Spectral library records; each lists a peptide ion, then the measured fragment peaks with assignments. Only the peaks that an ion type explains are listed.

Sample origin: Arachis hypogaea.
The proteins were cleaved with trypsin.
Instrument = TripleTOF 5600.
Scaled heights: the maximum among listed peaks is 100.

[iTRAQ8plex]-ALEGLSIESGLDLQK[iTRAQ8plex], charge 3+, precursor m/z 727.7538
305.2108  33 whole tag
376.2564  36 b1
451.3207  100 y1
489.3279  53 b2
561.3635  30 y2-H2O
562.3406  53 y2-NH3
579.3761  33 y2
675.3868  28 b4
675.4208  58 y3-NH3
788.4835  67 b5
838.4633  24 y13-NH3++
857.4902  86 b6-H2O
875.5223  72 b6
988.6039  28 b7
1064.6108  32 y7
1117.6228  40 b8
1193.6711  18 y8
1261.6809  34 b10
ID confidence: confident